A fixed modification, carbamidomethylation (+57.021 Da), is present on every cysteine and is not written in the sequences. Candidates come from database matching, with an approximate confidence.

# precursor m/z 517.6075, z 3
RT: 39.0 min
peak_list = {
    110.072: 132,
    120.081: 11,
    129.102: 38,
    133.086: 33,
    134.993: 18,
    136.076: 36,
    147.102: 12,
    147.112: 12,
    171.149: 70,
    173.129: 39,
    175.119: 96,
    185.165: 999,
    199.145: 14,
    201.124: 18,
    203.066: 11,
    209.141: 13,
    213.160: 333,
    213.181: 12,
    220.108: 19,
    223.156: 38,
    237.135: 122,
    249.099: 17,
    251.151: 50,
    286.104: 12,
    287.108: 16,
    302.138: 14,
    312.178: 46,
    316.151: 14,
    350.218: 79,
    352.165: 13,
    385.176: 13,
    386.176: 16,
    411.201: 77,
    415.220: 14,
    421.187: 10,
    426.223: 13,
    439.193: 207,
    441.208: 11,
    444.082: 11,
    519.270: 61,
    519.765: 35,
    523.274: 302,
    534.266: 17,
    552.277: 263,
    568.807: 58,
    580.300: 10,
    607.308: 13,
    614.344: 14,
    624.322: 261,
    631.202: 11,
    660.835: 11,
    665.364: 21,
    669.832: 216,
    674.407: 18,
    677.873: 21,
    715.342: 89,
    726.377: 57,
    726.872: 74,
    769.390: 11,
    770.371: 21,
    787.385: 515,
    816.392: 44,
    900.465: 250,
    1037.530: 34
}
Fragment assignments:
immonium H: 110.072
immonium Y: 136.076
int(LS-CO): 173.129
y1: 175.119
a2: 185.165
int(LS): 201.124
int(SD): 203.066
int(VH-CO): 209.141
b2: 213.160
int(HL-CO): 223.156
int(VH): 237.135
int(HL): 251.151
int(SDV): 302.138
y2: 312.178
int(LSD): 316.151
int(VHL): 350.218
int(DVH): 352.165
b4: 415.220
y3: 426.223
int(SDVH): 439.193
y8++: 519.270
y4: 523.274
y9++: 568.807
y5: 624.322
y11++: 669.832
y12++: 726.377
y12++ M+1: 726.872
y6: 787.385
y7: 900.465
y8: 1037.530
Matches:
1. VLSDVHLYTPNHR, 0.99
Calculated mass: 1549.8001 Da; Error: +0.4 ppm; Intensity explained: 80%; Bond coverage: 11 of 12; Protein: Methyltransferase-like protein 22 (METTL22, Q9BUU2); Protein's organism: Homo sapiens; Measured neutral mass: 1549.801 Da; Stretches of unproven order: S3-D4

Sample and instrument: Source species: Homo sapiens. The fragments were produced by HCD.